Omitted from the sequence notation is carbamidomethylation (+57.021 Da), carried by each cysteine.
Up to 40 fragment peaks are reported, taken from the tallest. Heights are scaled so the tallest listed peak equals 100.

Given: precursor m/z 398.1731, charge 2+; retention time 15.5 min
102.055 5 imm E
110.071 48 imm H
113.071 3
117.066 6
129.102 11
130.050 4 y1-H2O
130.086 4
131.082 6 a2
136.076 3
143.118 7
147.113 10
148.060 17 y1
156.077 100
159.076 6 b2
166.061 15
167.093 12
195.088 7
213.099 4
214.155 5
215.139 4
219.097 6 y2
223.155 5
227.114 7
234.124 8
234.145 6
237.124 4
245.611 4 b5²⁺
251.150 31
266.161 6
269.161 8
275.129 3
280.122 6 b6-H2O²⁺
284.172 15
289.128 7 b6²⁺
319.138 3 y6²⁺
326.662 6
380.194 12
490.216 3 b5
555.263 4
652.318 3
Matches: {"ASHGHSAE": "strong, 95%"}
Calculated mass: 794.3307 Da | Mass error: +1.2 ppm | Explained intensity: 27% | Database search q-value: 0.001 | Measured neutral mass: 794.332 Da | Specificity: one end was not made by the enzyme | Order not shown by the fragments: A1-S2, H3-H5

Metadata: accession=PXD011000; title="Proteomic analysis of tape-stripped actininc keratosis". The material is from Homo sapiens. The sample: material: skin stratum corneum (tape strip); clinical group: actinic keratosis lesion. The proteins underwent trypsin digestion. Spectra from Q Exactive, fragmentation method HCD.